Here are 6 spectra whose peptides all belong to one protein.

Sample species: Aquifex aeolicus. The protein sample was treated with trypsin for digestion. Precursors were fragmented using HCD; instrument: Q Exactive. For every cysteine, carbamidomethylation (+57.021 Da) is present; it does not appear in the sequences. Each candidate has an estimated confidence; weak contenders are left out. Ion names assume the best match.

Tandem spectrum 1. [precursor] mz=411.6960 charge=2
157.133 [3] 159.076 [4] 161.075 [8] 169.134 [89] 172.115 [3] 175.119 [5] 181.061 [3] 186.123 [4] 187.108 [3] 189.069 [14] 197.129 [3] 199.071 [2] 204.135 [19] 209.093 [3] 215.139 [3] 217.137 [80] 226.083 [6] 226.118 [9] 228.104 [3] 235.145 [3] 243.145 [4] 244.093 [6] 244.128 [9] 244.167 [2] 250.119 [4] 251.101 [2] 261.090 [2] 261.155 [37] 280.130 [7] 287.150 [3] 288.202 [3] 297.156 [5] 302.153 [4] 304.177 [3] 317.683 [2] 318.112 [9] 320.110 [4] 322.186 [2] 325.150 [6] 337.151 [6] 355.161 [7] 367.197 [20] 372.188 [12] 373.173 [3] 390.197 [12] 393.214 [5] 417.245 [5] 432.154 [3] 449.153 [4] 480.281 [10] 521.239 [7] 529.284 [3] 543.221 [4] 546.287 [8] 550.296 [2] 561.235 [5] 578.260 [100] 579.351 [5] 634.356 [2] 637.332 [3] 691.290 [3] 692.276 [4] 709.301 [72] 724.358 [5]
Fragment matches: y2 = 261.16; y3 = 390.20; y4 = 521.24; y5 = 578.26; y6 = 709.30; b3 = 302.15; y2-H2O = 243.15; y2-NH3 = 244.13; y3-H2O = 372.19; y3-NH3 = 373.17; y5-NH3 = 561.24; y6-H2O = 691.29; y6-NH3 = 692.28; a2 = 217.14; internal-MG-CO = 161.08; internal-MG = 189.07; internal-EN-H2O = 226.08; internal-EN = 244.09; internal-ME = 261.09; internal-GME = 318.11; internal-MGM = 320.11; internal-GMEN = 432.15; internal-MGME = 449.15
Sequence: IMGMENK
Probability correct: 99%

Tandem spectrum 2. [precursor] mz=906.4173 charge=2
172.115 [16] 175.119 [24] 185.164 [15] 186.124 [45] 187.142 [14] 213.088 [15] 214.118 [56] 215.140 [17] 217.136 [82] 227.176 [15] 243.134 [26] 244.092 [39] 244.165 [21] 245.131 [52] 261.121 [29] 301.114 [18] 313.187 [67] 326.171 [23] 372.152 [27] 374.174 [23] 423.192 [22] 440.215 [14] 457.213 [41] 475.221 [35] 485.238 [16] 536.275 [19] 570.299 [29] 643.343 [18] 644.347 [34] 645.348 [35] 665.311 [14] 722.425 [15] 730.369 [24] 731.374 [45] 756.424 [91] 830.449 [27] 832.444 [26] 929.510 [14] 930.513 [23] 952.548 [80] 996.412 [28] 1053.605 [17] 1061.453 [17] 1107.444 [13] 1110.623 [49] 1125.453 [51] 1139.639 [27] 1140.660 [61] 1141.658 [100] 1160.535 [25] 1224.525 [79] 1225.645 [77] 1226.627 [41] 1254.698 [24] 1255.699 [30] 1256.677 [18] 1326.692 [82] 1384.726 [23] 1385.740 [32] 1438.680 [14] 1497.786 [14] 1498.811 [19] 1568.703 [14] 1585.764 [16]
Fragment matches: y3 = 423.19; y4 = 536.28; y5 = 665.31; y8 = 996.41; y9 = 1125.45; y10 = 1224.53; y12 = 1438.68; b2 = 245.13; b3 = 374.17; b4 = 475.22; y9-H2O = 1107.44; y10-CH4SO = 1160.54; b4-H2O = 457.21; b5-H2O = 570.30; a2 = 217.14
Sequence: MIETIVETDDELM[Oxidation]EK
Probability correct: 99%

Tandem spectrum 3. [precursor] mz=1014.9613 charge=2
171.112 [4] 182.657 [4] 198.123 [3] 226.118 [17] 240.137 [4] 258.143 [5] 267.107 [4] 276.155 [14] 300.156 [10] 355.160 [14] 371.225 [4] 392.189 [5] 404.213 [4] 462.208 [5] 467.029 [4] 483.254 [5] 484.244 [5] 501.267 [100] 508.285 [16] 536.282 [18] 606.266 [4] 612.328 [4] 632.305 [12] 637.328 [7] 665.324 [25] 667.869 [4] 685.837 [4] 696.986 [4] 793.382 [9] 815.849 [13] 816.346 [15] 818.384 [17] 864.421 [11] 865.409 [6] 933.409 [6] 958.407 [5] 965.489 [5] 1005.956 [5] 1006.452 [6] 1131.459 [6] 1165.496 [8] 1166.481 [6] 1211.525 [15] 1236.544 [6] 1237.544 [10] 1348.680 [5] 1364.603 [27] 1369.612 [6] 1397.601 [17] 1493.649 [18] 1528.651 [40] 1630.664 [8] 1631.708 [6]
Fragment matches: y2 = 276.16; y3 = 404.21; y4 = 501.27; y5 = 632.31; y6 = 818.38; y7 = 933.41; y9 = 1165.50; y10 = 1236.54; y12 = 1364.60; y13 = 1493.65; y14^2+ = 815.85; y17^2+ = 958.41; b2 = 171.11; b3 = 300.16; b5 = 536.28; b6 = 665.32; b8 = 793.38; b9 = 864.42; b12 = 1211.53; b12^2+ = 606.27; b13 = 1397.60; b14 = 1528.65; y2-H2O = 258.14; y4-H2O = 483.25; y4-NH3 = 484.24; a5 = 508.29; a6 = 637.33; a13 = 1369.61; p-H2O^2+ = 1005.96; p-NH3^2+ = 1006.45; internal-PQ-CO = 198.12; internal-PQ = 226.12; internal-HE = 267.11; internal-PQE = 355.16; y14^2+ isotope = 816.35
Sequence: IGEVHEGAATMDWMPQEK
Probability correct: 99%

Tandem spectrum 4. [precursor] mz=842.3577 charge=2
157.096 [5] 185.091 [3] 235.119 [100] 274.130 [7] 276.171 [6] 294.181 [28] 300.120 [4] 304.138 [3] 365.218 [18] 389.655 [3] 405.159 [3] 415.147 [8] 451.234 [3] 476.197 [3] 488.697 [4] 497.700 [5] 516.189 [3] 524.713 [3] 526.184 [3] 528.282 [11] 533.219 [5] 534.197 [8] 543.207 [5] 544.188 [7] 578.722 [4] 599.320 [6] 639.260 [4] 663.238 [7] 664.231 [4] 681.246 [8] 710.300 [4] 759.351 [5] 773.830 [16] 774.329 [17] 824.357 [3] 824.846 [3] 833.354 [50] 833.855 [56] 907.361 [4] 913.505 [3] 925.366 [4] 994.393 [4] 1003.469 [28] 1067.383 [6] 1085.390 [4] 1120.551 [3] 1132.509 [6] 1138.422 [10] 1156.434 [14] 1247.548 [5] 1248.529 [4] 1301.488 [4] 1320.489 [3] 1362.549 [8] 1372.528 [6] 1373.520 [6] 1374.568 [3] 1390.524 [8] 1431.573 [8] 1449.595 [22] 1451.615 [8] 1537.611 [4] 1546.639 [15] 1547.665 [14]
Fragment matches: y2 = 294.18; y3 = 365.22; y4 = 528.28; y5 = 599.32; y6 = 759.35; y8 = 1003.47; y9 = 1132.51; y10 = 1247.55; y11 = 1362.55; y12 = 1449.60; y13 = 1546.64; y13^2+ = 773.83; b2 = 235.12; b6 = 681.25; b7^2+ = 389.66; b8 = 925.37; b9 = 1085.39; b9^2+ = 543.21; b10 = 1156.43; b10^2+ = 578.72; b12 = 1390.52; b13 = 1537.61; y2-H2O = 276.17; y12-H2O = 1431.57; b3-H2O = 304.14; b5-H2O = 534.20; b6-H2O = 663.24; b8-H2O = 907.36; b9-H2O = 1067.38; b10-H2O = 1138.42; b11-H2O = 1301.49; b12-H2O = 1372.53; p-H2O^2+ = 833.35; p-NH3^2+ = 833.86; internal-PS-CO = 157.10; internal-PS = 185.09; internal-PSD = 300.12; internal-PFC = 405.16; internal-PSDD = 415.15; internal-PFCA = 476.20; internal-PSDDE = 544.19; internal-PFCAY = 639.26; internal-PFCAYA = 710.30; y13^2+ isotope = 774.33; b12-H2O isotope = 1373.52
Sequence: HPSDDEPFCAYAFK
Probability correct: 99%

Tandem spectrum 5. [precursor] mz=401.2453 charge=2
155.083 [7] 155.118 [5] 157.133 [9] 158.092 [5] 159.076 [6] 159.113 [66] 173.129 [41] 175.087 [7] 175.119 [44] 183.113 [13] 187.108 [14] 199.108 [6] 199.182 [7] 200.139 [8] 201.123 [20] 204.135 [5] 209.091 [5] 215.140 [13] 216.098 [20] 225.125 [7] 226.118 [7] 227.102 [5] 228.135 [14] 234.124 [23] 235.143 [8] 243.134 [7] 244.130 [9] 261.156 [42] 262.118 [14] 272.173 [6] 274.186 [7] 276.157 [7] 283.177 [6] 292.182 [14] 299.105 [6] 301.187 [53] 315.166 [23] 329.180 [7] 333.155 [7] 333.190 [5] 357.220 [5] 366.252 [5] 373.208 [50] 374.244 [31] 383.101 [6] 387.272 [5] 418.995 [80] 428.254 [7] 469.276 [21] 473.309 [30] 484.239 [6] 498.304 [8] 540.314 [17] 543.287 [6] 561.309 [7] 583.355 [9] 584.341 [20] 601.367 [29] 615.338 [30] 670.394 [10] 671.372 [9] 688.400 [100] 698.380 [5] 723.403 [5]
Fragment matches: y2 = 261.16; y3 = 374.24; y4 = 473.31; y5 = 601.37; y5^2+ = 301.19; y6 = 688.40; b2 = 201.12; b3 = 329.18; b4 = 428.25; y2-NH3 = 244.13; y5-NH3 = 584.34; y6-H2O = 670.39; y6-NH3 = 671.37; b2-H2O = 183.11; a2 = 173.13; internal-SQV = 315.17
Sequence: LSQVLNK
Probability correct: 99%

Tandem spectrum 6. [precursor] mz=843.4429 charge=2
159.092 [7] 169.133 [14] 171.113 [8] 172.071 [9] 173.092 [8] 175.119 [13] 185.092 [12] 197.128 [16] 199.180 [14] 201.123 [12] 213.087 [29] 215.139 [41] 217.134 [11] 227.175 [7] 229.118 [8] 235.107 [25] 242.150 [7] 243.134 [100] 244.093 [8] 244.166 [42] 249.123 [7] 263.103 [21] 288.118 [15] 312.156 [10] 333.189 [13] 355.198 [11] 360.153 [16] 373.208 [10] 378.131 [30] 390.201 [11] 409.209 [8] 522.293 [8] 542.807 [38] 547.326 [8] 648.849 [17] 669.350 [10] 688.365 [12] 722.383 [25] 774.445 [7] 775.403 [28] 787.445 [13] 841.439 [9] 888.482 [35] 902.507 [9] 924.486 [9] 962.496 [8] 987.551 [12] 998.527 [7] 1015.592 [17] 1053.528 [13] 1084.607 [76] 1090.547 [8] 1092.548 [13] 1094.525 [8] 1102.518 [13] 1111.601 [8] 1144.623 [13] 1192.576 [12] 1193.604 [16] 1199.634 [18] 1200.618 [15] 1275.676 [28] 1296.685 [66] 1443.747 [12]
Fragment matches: y2 = 244.17; y3 = 373.21; y6 = 688.37; y7 = 775.40; y8 = 888.48; y9 = 987.55; y10 = 1084.61; y10^2+ = 542.81; y11 = 1199.63; y12 = 1296.69; y12^2+ = 648.85; y13 = 1443.75; y13^2+ = 722.38; b2 = 243.13; b3 = 390.20; b9 = 998.53; y3-H2O = 355.20; a2 = 215.14; internal-PV-CO = 169.13; internal-PD-CO = 185.09; internal-PV = 197.13; internal-IS = 201.12; internal-PD = 213.09; internal-DPV = 312.16; internal-FPD = 360.15; internal-PDPV = 409.21; internal-PDPVI = 522.29
Sequence: LEFPDPVISMAIEPK
Probability correct: 99%

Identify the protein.
Elongation factor G (fusA, O66428).

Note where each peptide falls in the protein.
IGEVHEGAATMDWMPQEK (40-57), MIETIVETDDELMEK (219-233), HPSDDEPFCAYAFK (306-319), LEFPDPVISMAIEPK (404-418), LSQVLNK (426-432), IMGMENK (633-639).

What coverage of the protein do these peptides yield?
Out of 699 residues, 76; that is 11%.